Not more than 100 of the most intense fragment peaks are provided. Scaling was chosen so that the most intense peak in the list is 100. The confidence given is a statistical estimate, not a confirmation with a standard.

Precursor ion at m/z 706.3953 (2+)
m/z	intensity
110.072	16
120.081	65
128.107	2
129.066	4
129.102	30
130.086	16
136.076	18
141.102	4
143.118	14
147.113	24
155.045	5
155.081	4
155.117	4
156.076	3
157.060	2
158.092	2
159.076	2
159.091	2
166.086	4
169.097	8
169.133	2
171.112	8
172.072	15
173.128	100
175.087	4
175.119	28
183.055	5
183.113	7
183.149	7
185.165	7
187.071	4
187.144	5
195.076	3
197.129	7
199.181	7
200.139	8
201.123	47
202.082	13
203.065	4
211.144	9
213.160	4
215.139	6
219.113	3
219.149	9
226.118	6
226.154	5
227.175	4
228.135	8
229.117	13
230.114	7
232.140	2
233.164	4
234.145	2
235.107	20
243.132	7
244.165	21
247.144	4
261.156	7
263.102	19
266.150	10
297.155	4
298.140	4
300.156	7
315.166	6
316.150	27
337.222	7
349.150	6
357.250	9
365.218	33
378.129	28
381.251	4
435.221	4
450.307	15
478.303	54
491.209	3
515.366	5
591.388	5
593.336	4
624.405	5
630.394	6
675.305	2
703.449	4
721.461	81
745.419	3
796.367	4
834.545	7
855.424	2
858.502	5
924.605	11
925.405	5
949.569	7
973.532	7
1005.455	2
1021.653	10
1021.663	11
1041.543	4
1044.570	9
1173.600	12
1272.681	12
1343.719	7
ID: SIDFDIPPAVLPK
Confidence: 99%
Mods: none
Theoretical neutral mass: 1410.7759 Da
Precursor error: +0.1 ppm
Cleavages seen: 9 of 12
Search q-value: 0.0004
Measured neutral mass: 1410.776 Da
What each peak is: {"immonium F": 120.081, "y1-H2O+": 129.102, "y1-NH3+": 130.086, "y1+": 147.113, "a2+": 173.128, "b2-H2O+": 183.113, "b2+": 201.123, "y2-H2O+": 226.154, "y2+": 244.165, "internal-PPA": 266.150, "b3-H2O+": 298.140, "b3+": 316.150, "y3+": 357.250, "internal-PPAV": 365.218, "internal-DFD": 378.129, "internal-PAVL": 381.251, "internal-PPAVL": 478.303, "internal-IDFD": 491.209, "y6+": 624.405, "y7+": 721.461, "y8+": 834.545, "y9+": 949.569}

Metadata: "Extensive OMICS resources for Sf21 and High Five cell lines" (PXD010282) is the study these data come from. Species listed for the study: Spodoptera frugiperda and Trichoplusia ni. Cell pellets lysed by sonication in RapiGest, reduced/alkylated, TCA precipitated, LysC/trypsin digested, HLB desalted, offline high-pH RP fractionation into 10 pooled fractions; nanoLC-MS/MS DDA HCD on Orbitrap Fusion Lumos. Conditions of this sample: strain: Sf21; material: cells; extract: tryptic peptides, high pH reversed-phase prefractionated; method: MaxQuant Andromeda peak list, HCD FTMS. enzyme=trypsin. Fragments with a clear isotope pattern were recalculated as singly charged ions.